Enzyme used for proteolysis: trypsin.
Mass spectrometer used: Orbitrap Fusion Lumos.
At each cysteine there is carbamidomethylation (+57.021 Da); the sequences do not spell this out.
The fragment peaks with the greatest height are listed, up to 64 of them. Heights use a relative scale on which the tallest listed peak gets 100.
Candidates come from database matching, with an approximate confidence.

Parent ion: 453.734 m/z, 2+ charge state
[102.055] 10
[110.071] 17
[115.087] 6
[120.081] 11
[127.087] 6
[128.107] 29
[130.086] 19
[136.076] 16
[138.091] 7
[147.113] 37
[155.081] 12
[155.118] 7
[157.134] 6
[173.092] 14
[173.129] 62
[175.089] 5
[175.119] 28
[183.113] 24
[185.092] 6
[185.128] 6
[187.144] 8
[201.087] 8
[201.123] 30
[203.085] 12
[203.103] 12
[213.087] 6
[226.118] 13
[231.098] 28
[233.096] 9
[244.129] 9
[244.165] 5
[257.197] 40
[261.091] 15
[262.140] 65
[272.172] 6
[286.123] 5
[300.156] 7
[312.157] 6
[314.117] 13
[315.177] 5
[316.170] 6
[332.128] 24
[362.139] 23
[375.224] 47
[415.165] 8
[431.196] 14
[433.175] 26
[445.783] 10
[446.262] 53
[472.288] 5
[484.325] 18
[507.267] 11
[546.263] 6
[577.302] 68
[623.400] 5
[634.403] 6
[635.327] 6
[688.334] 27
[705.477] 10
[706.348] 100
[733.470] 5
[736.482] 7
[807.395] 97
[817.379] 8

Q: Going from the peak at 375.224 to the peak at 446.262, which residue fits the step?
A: Peak-to-peak difference 71.038; matches alanine (A), residue mass 71.037.

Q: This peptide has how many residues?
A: It contains 8 residues.

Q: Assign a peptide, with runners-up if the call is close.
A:
* VTEMALDK | 99%

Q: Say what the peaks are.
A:
- 147.113: y(1)+ +K
- 262.140: y(2)+ +D
- 375.224: y(3)+ +L
- 446.262: y(4)+ +A
- 577.302: y(5)+ +M
- 706.348: y(6)+ +E
- 807.395: y(7)+ +T
- 201.123: b(2)+ +VT
- 130.086: y(1)-NH3+
- 244.129: y(2)-H2O+
- 688.334: y(6)-H2O+
- 183.113: b(2)-H2O+
- 312.157: b(3)-H2O+
- 173.129: a(2)+
- 157.134: internal-AL-CO
- 175.089: internal-MA-CO
- 185.128: internal-AL
- 203.085: internal-MA
- 203.103: internal-TE-CO
- 213.087: internal-TE-H2O
- 231.098: internal-TE
- 233.096: internal-EM-CO
- 261.091: internal-EM
- 300.156: internal-ALD
- 314.117: internal-EMA-H2O
- 316.170: internal-MAL
- 332.128: internal-EMA
- 362.139: internal-TEM
- 431.196: internal-MALD
- 433.175: internal-TEMA
- 102.055: immonium E

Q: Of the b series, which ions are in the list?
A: b2.

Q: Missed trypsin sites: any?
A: None.

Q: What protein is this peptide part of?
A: Arginase (g.10894, A0A1B6F130, Cuerna arida), residues 95 to 102.

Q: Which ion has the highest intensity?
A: The signal at m/z 706.348 is annotated y(6)+: the last 6 residues (EMALDK), charge 1+.